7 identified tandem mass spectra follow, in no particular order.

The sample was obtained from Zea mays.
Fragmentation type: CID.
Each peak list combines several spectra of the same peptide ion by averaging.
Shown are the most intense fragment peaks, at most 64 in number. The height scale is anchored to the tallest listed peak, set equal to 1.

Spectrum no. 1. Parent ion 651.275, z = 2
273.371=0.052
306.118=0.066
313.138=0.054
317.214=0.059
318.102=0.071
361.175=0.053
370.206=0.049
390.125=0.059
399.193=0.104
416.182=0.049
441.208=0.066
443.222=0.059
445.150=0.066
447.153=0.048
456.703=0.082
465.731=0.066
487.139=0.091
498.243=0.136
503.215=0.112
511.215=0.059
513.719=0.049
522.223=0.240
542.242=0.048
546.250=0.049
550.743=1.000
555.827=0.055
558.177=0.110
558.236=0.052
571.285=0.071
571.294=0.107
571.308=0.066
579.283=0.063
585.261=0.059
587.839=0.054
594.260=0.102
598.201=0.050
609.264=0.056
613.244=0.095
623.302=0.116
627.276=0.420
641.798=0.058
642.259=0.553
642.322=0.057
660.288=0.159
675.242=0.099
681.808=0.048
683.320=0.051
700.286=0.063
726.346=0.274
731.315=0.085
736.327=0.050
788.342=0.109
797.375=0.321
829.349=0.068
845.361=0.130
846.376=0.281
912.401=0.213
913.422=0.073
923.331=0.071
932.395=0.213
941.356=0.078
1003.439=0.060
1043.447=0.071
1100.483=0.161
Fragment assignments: 642.259 p-H2O++, 627.276 y5+, 797.375 y7+, 726.346 y6+, 522.223 y9++, 912.401 y8+, 498.243 y4+, 558.177 b5-H2O+, 399.193 y7++, 675.242 b6+, 487.139 b4-H2O+, 456.703 y8++, 941.356 b8+, 318.102 int. MDA, 923.331 b8-H2O+, 1043.447 y9+, 390.125 b3+, 609.264 y5-H2O+, 361.175 y3+, 513.719 y9-NH3++, 447.153 int. EMDA
Likeliest peptide: EEMDAVEHGER
Certainty: 0.99
Calculated mass: 1300.5354 Da
Bond coverage: 7 of 10

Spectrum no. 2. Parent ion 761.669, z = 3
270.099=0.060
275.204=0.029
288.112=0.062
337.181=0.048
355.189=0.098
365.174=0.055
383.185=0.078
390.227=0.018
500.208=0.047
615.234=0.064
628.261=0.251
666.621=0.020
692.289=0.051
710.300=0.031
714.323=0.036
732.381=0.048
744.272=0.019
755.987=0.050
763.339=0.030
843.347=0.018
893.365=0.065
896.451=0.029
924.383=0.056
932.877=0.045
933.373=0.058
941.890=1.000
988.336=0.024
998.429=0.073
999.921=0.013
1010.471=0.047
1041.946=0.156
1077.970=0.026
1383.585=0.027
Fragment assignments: 941.890 y15++, 1041.946 y17++, 383.185 b4-H2O+, 998.429 y16++, 893.365 y14++, 615.234 int. PTDWD, 288.112 b3+, 270.099 b3-H2O+, 933.373 y15-NH3++, 692.289 y11++, 755.987 p-NH3+++, 732.381 y6+, 500.208 int. PTDW, 1010.471 y8+, 932.877 y15-H2O++, 714.323 b7+, 275.204 y2+, 1383.585 y11+, 744.272 int. PTDWDE, 390.227 y3+
Likeliest peptide: EASLPTDWDEEDYDNLDKK
Certainty: 0.99
Calculated mass: 2281.9863 Da
Bond coverage: 10 of 18

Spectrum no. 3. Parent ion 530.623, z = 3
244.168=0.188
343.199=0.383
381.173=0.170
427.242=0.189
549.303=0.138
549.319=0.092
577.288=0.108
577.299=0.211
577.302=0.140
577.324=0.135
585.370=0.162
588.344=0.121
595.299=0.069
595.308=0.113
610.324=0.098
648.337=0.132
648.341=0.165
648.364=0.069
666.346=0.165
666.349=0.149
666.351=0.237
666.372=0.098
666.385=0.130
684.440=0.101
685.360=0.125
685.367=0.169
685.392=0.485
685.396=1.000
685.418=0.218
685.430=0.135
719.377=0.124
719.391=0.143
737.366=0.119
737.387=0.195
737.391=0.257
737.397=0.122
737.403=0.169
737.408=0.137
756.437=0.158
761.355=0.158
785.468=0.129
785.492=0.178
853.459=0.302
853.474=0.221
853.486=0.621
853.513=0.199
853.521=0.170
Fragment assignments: 685.392 y7+, 343.199 y7++, 853.474 y9+, 577.299 b6-H2O+, 737.387 b8+, 427.242 y9++, 244.168 y2+, 381.173 b4-H2O+, 666.346 b7+, 756.437 y8+, 648.337 b7-H2O+, 719.377 b8-H2O+, 588.344 y6+, 595.308 b6+
Likeliest peptide: EPTAPVAAPAPSTGVPK
Certainty: 0.90
Calculated mass: 1588.8461 Da
Bond coverage: 7 of 16

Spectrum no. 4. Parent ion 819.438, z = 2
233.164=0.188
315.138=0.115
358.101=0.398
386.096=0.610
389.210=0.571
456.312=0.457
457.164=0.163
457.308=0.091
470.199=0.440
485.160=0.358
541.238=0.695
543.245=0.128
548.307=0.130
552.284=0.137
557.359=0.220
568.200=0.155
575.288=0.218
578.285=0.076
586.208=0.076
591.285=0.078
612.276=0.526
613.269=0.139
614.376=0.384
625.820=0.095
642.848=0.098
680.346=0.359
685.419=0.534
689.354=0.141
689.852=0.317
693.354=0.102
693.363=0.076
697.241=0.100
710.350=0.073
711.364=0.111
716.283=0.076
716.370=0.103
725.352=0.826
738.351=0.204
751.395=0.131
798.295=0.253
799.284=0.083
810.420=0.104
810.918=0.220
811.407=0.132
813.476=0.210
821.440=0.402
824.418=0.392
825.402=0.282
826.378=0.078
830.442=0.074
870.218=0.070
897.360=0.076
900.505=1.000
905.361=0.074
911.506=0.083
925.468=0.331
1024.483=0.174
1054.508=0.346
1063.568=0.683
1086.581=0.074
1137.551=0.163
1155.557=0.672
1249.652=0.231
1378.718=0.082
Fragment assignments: 900.505 y9+, 1063.568 y10+, 389.210 b3+, 685.419 y7+, 456.312 y4+, 614.376 y6+, 680.346 y12-H2O++, 1249.652 y11+, 557.359 y5+, 810.918 p-NH3++, 575.288 b4+, 813.476 y8+, 738.351 b5+, 233.164 a2+, 1024.483 b8+, 689.354 y12++, 811.407 p-NH3++ 13C, 810.420 p-H2O++, 457.308 y4+ 13C, 591.285 int. LQWY, 710.350 a5+
Likeliest peptide: FLQWYSQAGTPIVK
Certainty: 0.99
Calculated mass: 1636.8613 Da
Bond coverage: 9 of 13

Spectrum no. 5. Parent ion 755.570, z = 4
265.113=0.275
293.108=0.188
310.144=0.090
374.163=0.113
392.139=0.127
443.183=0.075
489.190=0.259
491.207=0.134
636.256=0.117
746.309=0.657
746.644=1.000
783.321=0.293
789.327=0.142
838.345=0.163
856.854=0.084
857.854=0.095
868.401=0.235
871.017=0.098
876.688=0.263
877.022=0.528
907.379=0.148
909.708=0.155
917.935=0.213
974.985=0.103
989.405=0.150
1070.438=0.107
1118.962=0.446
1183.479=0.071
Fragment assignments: 746.644 y18+++ 13C, 746.309 y18+++, 877.022 y21+++ 13C, 1118.962 y18++, 265.113 a2+, 876.688 y21+++, 489.190 b4-H2O+, 293.108 b2+, 838.345 y20+++, 909.708 y22+++, 907.379 y15++, 789.327 y19+++, 491.207 int. VDFE, 392.139 int. DFE, 636.256 b5-H2O+, 374.163 b3-H2O+, 1070.438 y17++, 310.144 y3+, 856.854 y14++, 1183.479 y19++
Likeliest peptide: EYVDFEPYYTHIVC(cam)HEC(cam)C(cam)HGIGPH
Certainty: 0.90
Calculated mass: 3018.2524 Da
Bond coverage: 9 of 23

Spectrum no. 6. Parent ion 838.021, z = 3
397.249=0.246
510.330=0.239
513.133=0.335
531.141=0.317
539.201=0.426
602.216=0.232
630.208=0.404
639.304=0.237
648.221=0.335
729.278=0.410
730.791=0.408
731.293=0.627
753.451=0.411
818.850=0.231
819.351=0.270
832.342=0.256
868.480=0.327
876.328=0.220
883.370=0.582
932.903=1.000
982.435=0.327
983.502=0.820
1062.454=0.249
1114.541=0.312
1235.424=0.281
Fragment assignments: 932.903 y16++, 983.502 y9+, 883.370 y15++, 753.451 y7+, 729.278 b7-H2O+, 630.208 b6-H2O+, 648.221 b6+, 868.480 y8+, 982.435 y17++, 531.141 b5-H2O+, 1114.541 y10+, 1235.424 b11+, 819.351 y14++ 13C, 832.342 p-NH3+++, 1062.454 y18++, 397.249 y3+, 510.330 y4+, 639.304 y11++, 818.850 y14++, 876.328 b8+
Likeliest peptide: EN(deam)GSC(cam)VVEDEDYMDDGSVIHLK
Certainty: 0.99
Calculated mass: 2511.0418 Da
Bond coverage: 12 of 21

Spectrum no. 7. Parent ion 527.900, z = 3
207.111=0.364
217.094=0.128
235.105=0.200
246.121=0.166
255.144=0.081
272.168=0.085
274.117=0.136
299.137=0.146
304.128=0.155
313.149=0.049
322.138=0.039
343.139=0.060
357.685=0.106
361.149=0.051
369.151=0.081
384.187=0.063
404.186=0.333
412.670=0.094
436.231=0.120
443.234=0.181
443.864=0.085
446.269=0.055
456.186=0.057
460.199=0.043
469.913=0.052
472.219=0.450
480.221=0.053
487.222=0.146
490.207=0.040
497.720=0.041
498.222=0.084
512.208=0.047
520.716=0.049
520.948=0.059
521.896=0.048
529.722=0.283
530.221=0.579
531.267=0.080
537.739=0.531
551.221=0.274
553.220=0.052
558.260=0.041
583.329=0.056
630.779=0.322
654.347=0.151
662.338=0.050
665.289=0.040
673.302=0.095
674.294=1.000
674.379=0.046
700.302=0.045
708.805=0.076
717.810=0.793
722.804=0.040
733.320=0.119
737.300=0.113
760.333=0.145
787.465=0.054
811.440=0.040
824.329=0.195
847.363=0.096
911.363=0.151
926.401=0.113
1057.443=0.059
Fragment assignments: 674.294 y12++, 717.810 y13++, 537.739 y10++, 472.219 y9++, 207.111 a2+, 630.779 y11++, 235.105 b2+, 443.234 y4+, 246.121 int. SW-CO, 304.128 b3-H2O+, 274.117 int. SW, 217.094 b2-H2O+, 926.401 y9-NH3+, 357.685 y6++, 272.168 y2+, 255.144 y2-NH3+, 708.805 y13-H2O++, 343.139 int. SSW-H2O, 1057.443 y10-NH3+, 361.149 int. SSW, 521.896 p-H2O+++, 558.260 y5+, 490.207 b4-H2O+, 665.289 y12-H2O++, 322.138 b3+
Likeliest peptide: FSSWMGGDRDGNPR
Certainty: 0.99
Calculated mass: 1580.6790 Da
Bond coverage: 9 of 13